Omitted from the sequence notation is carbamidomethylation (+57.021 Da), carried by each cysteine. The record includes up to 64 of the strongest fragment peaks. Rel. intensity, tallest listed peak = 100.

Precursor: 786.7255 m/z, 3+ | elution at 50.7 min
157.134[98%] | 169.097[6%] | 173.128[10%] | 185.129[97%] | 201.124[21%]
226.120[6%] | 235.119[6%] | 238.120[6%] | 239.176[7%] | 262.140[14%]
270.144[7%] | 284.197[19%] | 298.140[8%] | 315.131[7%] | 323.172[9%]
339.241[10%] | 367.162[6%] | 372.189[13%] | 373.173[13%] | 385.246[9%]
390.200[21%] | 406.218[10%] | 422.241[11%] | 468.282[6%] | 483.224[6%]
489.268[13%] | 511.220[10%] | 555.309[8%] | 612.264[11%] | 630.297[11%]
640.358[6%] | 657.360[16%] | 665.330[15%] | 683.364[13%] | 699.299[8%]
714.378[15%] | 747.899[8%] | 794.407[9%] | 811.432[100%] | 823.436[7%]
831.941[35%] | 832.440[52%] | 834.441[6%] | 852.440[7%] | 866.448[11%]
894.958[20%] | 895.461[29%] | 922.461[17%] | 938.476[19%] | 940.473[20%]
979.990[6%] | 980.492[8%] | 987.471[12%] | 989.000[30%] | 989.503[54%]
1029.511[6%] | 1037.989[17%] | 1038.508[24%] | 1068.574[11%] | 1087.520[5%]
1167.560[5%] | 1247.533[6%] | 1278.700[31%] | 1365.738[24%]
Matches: {"ALVTSGS[+79.9663]PAESPLKEPGPAVQDK": 0.99}
Precursor error: +1.3 ppm | Cleavages seen: 15 of 22 | Source protein: Capping protein inhibiting regulator of actin like (Cracdl, E9Q3M9) | Position in protein: 724-746 | Taxon: Mus musculus | Precursor neutral mass: 2357.155 Da
Peak annotations:
| m/z | ion |
|---|---|
| 157.134 | a2 |
| 169.097 | internal PA |
| 173.128 | internal VT-CO |
| 185.129 | b2 |
| 201.124 | internal VT |
| 226.120 | internal GPA |
| 262.140 | y2 |
| 284.197 | b3 |
| 298.140 | internal PAE |
| 323.172 | internal PGPA |
| 339.241 | internal PLK |
| 372.189 | y3-H2O |
| 373.173 | y3-NH3 |
| 385.246 | b4 |
| 390.200 | y3 |
| 406.218 | y8 2+ |
| 422.241 | internal PGPAV |
| 468.282 | internal PLKE |
| 489.268 | y4 |
| 657.360 | y6 |
| 683.364 | y13 2+ |
| 714.378 | y7 |
| 747.899 | y14 2+ |
| 794.407 | y8-NH3 |
| 811.432 | y8 |
| 823.436 | y16-NH3 2+ |
| 831.941 | y16 2+ |
| 832.440 | y16 2+ M+1 |
| 866.448 | y17-H3PO4 2+ |
| 894.958 | y18-H3PO4 2+ |
| 895.461 | b10-H3PO4 |
| 922.461 | y9-H2O |
| 938.476 | y19-H3PO4 2+ |
| 940.473 | y9 |
| 987.471 | y19 2+ |
| 989.000 | y20-H3PO4 2+ |
| 989.503 | y20-H3PO4 2+ M+1 |
| 1037.989 | y20 2+ |
| 1068.574 | y10 |
| 1087.520 | y21 2+ |
| 1278.700 | y12 |
| 1365.738 | y13 |

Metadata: The sample comes from Mus musculus. Sample conditions: strain: C57; material: sensorimotor cortex homogenate; treatment: alpha-synuclein preformed fibrils; time: 3 months post-injection; extract: phosphopeptide enrichment (PolyMAC). Proteins were cut into peptides with trypsin. Fragment spectra were generated by HCD and measured on Orbitrap Fusion Lumos.